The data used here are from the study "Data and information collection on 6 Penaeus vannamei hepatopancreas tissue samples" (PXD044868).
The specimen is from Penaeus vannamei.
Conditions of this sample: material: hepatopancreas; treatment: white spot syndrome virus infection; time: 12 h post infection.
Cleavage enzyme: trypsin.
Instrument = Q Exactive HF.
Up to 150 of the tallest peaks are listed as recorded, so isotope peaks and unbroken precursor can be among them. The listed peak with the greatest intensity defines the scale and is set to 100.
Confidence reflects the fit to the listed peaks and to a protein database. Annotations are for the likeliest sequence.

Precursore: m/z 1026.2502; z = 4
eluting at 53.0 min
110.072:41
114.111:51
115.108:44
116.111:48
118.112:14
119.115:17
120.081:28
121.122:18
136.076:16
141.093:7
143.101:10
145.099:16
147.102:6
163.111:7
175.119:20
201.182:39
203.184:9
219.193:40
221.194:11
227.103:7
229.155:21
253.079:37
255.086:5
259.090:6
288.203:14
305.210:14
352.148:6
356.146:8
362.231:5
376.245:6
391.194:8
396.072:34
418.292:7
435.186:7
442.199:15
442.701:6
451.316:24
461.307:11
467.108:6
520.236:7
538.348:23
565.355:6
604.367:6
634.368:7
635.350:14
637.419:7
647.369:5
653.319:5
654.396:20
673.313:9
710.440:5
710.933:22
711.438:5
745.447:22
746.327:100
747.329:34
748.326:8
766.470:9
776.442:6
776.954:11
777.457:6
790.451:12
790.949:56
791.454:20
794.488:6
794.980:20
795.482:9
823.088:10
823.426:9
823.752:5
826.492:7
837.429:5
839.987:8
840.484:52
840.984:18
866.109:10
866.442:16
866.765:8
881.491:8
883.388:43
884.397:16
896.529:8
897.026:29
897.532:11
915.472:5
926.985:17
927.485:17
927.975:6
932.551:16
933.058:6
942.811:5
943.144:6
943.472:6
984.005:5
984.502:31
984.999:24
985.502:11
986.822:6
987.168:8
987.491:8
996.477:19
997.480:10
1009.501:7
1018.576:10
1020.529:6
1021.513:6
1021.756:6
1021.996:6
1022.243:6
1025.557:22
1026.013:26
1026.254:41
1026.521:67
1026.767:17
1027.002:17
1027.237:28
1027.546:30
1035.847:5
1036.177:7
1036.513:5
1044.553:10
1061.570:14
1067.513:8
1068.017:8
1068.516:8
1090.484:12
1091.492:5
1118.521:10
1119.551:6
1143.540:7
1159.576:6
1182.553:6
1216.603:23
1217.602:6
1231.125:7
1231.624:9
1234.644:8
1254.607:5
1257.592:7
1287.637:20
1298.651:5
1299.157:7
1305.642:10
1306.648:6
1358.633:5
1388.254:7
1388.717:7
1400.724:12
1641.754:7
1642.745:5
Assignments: 175.119 [y1 +R] | 391.194 [y3 +SE] | 520.236 [y4 +E] | 746.327 [y6 +PE] | 883.388 [y7 +H] | 442.199 [y7++] | 996.477 [y8 +L] | 1143.540 [y9 +F] | 1257.592 [y10 +N] | 1358.633 [y11 +T] | 1067.513 [y18++] | 1182.553 [y20++ +DN[Deamidated]] | 461.307 [b1 +[iTRAQ8plex]-R] | 776.442 [b3 +WE] | 1061.570 [b6 +VAD] | 1305.642 [b8 +ED] | 653.319 [b8++] | 926.985 [b10++ +K[iTRAQ8plex]D] | 984.502 [b11++ +N[Deamidated]] | 823.088 [b16+++] | 1298.651 [b17++ +E] | 866.109 [b17+++] | 986.822 [b20+++ +FTN] | 1035.847 [b21+++ +F] | 1044.553 [b6-NH3] | 1287.637 [b8-H2O] | 1021.513 [precursor-H2O++++] | 1021.756 [precursor-NH3++++] | 356.146 [internal-PEE] | 110.072 [imm(H)] | 114.111 [reporter] | 115.108 [reporter] | 116.111 [reporter] | 118.112 [reporter] | 119.115 [reporter] | 121.122 [reporter] | 442.701 [y7++ 13C] | 747.329 [y6 13C] | 748.326 [y6 13C2] | 823.426 [b16+++ 13C] | 866.442 [b17+++ 13C] | 884.397 [y7 13C] | 927.485 [b10++ 13C] | 984.999 [b11++ 13C] | 985.502 [b11++ 13C2] | 997.480 [y8 13C] | 1036.177 [b21+++ 13C] | 1036.513 [b21+++ 13C2] | 1068.017 [y18++ 13C] | 1068.516 [y18++ 13C2] | 1299.157 [b17++ 13C] | 1306.648 [b8 13C]
Possible peptides:
  [iTRAQ8plex]-RWEVADEDK[iTRAQ8plex]DN[Deamidated]ALSLDEFTNFLHPEESER as its M+1 isotope, 0.90
Molecular formula: C165[13C]14H270N46[15N]2O62
Backbone bonds with an ion: 18 of 28
Protein: Reticulocalbin-3 (C7M84_022967, A0A3R7PEJ3)
Location: 25-53
Species: Penaeus vannamei
Measured neutral mass: 4100.972 Da (M+1 peak)
Order not fixed by the main ion series: W2-E3, V4-D6, E7-D8, A12-D16, P24-E25, S27-E28